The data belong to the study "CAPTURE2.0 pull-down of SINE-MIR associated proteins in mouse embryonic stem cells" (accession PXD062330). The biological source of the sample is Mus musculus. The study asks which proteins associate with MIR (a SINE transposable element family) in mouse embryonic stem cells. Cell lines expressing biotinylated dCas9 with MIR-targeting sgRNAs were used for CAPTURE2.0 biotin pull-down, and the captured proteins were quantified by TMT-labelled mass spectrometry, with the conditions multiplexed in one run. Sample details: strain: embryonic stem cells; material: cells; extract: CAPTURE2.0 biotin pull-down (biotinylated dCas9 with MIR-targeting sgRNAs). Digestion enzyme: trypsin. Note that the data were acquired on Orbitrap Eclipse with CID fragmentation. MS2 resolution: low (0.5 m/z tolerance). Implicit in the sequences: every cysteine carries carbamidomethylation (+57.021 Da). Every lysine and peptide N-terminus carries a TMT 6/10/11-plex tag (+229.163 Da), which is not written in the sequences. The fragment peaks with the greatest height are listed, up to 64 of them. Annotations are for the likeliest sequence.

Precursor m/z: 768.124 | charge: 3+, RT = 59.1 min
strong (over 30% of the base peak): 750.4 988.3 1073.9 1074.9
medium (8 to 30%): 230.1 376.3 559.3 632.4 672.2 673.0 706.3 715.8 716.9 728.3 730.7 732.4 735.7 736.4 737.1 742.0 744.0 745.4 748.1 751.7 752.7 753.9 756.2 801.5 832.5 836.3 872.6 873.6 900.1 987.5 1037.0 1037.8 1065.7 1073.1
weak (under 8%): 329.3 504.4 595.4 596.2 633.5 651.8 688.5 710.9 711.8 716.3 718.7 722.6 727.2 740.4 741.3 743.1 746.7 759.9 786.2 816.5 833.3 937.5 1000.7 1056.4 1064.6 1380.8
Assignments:
y1: 376.3
y2: 504.4
y3: 632.4
y5: 832.5
y6^2+: 595.4
y7^2+: 651.8
y8^2+: 716.3
y9^2+: 751.7
y13^2+: 987.5
b1: 329.3
b3: 559.3
b5: 801.5
b7: 1000.7
b9^2+: 736.4
b11^2+: 836.3
b12^2+: 900.1
b9-H2O^2+: 727.2
b6 or y11^2+: 872.6
y3 isotope: 633.5
y5 isotope: 833.3
Proposed sequence: VTELEAQLKAEQQK
Certainty: almost certain, 99%
Chemical formula: C93[13C]12H179N22[15N]3O31 | Calculated monoisotopic mass: 2301.3512 Da | Cleavages seen: 10 of 13 | From protein: Nuclear mitotic apparatus protein 1 (Numa1, E9Q7G0) | Measured neutral mass: 2301.350 Da | Order not shown by the fragments: T2-E3, L4-E5, A10-E11